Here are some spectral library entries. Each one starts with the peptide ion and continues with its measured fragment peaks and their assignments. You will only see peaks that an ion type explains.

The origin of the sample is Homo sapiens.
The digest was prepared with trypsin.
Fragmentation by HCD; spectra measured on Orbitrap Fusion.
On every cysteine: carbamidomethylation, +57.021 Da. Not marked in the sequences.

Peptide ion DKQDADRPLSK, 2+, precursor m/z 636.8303
mz[129.102]=76 = y_1-H2O;
mz[147.112]=17 = y_1;
mz[226.118]=41 = b_2-H2O;
mz[244.129]=34 = b_2;
mz[372.193]=16 = b_3;
mz[579.317]=34 = y_10 2+;
mz[600.375]=31 = y_5;
mz[627.830]=28 = parent-H2O 2+;
mz[628.324]=38 = parent-NH3 2+;
mz[715.419]=17 = y_6;
mz[786.448]=42 = y_7;
mz[901.476]=100 = y_8;
mz[1011.514]=25 = y_9-H2O;
mz[1012.509]=31 = y_9-NH3;
mz[1029.535]=83 = y_9
Posterior probability: 0.99

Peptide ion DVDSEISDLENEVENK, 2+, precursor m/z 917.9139
mz[129.102]=40 = y_1-H2O;
mz[147.113]=20 = y_1;
mz[187.108]=54 = a_2;
mz[215.102]=39 = b_2;
mz[261.156]=70 = y_2;
mz[330.128]=27 = b_3;
mz[489.267]=23 = y_4;
mz[528.189]=28 = b_5-H2O;
mz[546.205]=19 = b_5;
mz[732.349]=20 = y_6;
mz[861.396]=28 = y_7;
mz[974.479]=28 = y_8;
mz[1176.537]=100 = y_10
Posterior probability: 0.98

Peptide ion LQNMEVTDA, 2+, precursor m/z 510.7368
mz[187.071]=55 = y_2-H2O;
mz[205.082]=100 = y_2;
mz[242.149]=54 = b_2;
mz[306.127]=28 = y_3;
mz[356.193]=65 = b_3;
mz[487.234]=36 = b_4;
mz[599.251]=36 = b_5-NH3;
mz[616.279]=36 = b_5
Posterior probability: 0.99

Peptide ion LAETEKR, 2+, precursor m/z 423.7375
mz[157.133]=36 = a_2;
mz[175.119]=60 = y_1;
mz[185.127]=24 = b_2;
mz[303.214]=43 = y_2;
mz[533.302]=45 = y_4;
mz[662.346]=100 = y_5;
mz[733.383]=94 = y_6
Posterior probability: 0.99